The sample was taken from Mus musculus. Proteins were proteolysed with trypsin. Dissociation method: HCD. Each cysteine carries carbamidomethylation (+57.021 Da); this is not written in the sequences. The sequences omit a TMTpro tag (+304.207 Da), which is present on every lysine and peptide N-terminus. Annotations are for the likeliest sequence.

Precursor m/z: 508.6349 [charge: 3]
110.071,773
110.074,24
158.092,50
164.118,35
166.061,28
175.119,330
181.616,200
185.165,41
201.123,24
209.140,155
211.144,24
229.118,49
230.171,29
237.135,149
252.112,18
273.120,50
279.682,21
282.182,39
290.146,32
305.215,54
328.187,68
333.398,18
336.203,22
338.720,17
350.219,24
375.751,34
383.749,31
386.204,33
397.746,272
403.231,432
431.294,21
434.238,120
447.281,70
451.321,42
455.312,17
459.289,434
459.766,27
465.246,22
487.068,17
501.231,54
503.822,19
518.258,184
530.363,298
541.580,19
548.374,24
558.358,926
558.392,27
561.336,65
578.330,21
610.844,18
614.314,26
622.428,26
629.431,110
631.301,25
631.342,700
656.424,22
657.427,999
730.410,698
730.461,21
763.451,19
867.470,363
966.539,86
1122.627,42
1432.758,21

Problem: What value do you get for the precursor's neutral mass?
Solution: 1522.883 Da, from (m/z − 1.00728) × 3.

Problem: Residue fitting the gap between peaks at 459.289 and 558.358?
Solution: The residue mass of valine (V) is 99.068, which matches the gap of 99.069.

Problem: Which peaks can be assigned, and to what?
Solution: y1 +R = 175.119, y2 +D = 290.146, y3 +I = 403.231, y4 +D = 518.258, y5 +I = 631.342, y6 +V = 730.410, y7 +H = 867.470, y7²⁺ = 434.238, y8 +V = 966.539, y10 +GV = 1122.627, b2 +PG = 459.289, b3 +V = 558.358, b4 +V = 657.427, b5²⁺ +H = 397.746, b6²⁺ +V = 447.281, b7²⁺ +I = 503.822, b8²⁺ +D = 561.336, y1-NH3 = 158.092, y2-NH3 = 273.120, y3-NH3 = 386.204, y4-NH3 = 501.231, y5-NH3 = 614.314, a2 = 431.294, a3 = 530.363, a4 = 629.431, ID-CO internal = 201.123, VH-CO internal = 209.140, ID internal = 229.118, VH internal = 237.135, VID internal = 328.187, VVH internal = 336.203, HVI internal = 350.219, HVID internal = 465.246, immonium H = 110.071, tag ion = 305.215

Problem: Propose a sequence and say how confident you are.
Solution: PGVVHVIDIDR, probability 0.99

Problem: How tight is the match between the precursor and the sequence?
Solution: Referenced to the computed m/z of 508.6337, the error is +2.4 ppm.

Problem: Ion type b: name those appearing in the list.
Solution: b2, b3, b4, b5, b6, b7 and b8.